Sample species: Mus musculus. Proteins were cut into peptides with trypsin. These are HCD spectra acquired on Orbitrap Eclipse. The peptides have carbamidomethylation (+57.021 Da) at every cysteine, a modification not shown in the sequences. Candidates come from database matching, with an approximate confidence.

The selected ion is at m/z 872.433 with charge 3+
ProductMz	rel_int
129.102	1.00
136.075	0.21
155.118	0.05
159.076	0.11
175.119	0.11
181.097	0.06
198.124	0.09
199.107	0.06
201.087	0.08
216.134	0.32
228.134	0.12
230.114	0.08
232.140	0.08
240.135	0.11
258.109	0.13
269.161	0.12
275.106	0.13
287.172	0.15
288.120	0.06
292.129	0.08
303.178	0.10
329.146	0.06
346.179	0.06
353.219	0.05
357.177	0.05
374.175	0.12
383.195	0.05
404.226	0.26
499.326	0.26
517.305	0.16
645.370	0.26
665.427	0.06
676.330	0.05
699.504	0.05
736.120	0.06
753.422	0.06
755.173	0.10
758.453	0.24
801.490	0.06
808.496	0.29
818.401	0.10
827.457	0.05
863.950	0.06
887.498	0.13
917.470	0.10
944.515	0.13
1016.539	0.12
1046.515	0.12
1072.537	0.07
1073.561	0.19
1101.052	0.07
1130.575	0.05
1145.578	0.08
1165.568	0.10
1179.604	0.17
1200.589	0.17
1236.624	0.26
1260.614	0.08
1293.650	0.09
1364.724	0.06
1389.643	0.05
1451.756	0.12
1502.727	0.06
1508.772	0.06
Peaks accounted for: y1 +R = 175.12, y2 +G = 232.14, y3 +A = 303.18, y4 +T = 404.23, y5 +I = 517.31, y6 +Q = 645.37, y7 +L = 758.45, y8 +E = 887.50, y9 +E = 1016.54, y10 +Y = 1179.60, y12 +SK[Glutaryl] = 1508.77, y20++ = 1200.59, b2 +SK = 216.13, b3 +A = 287.17, b2-H2O = 198.12, b2-NH3 = 199.11, b3-H2O = 269.16, int(TAG) = 230.11, int(AES) = 288.12, immonium Y = 136.08
Peptide call: SKAEAESLYQSK[Glutaryl]YEELQITAGR 60%
Observed mass: 2614.277 Da